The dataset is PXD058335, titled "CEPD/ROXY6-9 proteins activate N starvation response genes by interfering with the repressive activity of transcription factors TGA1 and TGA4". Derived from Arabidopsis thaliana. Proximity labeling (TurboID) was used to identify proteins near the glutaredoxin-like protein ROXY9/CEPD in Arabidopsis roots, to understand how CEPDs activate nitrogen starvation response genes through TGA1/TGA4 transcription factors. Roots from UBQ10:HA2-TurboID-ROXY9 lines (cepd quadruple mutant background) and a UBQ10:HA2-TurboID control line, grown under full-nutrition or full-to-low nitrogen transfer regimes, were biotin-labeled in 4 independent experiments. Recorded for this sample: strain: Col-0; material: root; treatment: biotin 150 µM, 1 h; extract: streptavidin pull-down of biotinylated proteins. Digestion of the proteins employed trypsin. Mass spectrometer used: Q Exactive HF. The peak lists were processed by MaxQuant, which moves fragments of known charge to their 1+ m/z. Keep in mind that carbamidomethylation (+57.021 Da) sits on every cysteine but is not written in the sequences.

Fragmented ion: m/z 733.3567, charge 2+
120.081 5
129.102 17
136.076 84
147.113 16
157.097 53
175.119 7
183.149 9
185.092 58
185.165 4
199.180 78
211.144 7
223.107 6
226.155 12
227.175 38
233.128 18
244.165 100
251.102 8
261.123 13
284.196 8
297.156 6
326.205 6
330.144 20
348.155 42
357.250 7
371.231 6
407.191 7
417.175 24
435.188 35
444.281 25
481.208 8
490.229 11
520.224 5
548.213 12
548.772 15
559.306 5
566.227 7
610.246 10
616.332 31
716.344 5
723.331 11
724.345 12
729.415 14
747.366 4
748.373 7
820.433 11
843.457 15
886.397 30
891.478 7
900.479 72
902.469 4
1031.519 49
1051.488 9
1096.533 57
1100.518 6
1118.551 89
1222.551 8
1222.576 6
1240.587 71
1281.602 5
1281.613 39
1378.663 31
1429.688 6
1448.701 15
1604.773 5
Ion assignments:
  147.11 y1 +K
  244.17 y2 +P
  357.25 y3 +L
  444.28 y4 +S
  559.31 y5 +D
  616.33 y6 +G
  729.42 y7 +L
  843.46 y8 +N
  900.48 y9 +G
  1031.52 y10 +M
  1118.55 y11 +S
  1281.61 y12 +Y
  1378.66 y13 +P
  185.09 b2 +SP
  348.16 b3 +Y
  435.19 b4 +S
  566.23 b5 +M
  1222.55 b12
  129.10 y1-H2O
  226.16 y2-H2O
  330.14 b3-H2O
  417.18 b4-H2O
  548.21 b5-H2O
  157.10 a2
  407.19 a4
  724.35 parent-H2O 2+
  183.15 int LP-CO
  211.14 int LP
  223.11 int YS-CO
  233.13 int PY-CO
  251.10 int YS
  261.12 int PY
  136.08 imm. Y
What it could be:
1. SPYSMGNLGDSLPK - confident, 99%
Elemental formula: C63H100N16O22S
Calculated mass: 1464.6919 Da
Precursor mass error: +4.8 ppm
Intensity explained: 67%
Bond coverage: 13 of 13
Neutral mass: 1464.699 Da
Residues the ladder does not order: none